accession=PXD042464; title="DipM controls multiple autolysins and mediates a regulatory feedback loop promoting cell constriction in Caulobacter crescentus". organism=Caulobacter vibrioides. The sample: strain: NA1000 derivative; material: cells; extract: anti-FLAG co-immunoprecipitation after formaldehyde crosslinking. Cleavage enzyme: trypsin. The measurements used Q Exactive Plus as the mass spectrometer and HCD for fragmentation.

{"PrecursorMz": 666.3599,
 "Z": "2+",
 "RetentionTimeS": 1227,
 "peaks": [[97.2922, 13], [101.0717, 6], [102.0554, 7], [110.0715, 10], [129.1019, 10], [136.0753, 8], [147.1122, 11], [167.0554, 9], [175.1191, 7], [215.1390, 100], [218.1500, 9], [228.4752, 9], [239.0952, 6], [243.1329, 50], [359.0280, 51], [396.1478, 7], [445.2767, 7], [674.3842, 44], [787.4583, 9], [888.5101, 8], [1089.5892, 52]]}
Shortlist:
1. LEGGSTITQQVAK 0.99
PTMs: none | Matched intensity: 72% | Bonds covered: 7 of 12 | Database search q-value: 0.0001 | From protein: Penicillin-binding protein 1A (pbpY, A0A0H3C958) | Location: 124-136 | Residues the ladder does not order: L1-E2, G3-S5, T8-Q9, Q10-V11
Marked peaks: 147.1122 y1 +K | 218.1500 y2 +A | 445.2767 y4 +QV | 674.3842 y6 +TQ | 787.4583 y7 +I | 888.5101 y8 +T | 1089.5892 y11 +GGS | 243.1329 b2 +LE | 129.1019 y1-H2O | 215.1390 a2 | 101.0717 imm Q | 102.0554 imm E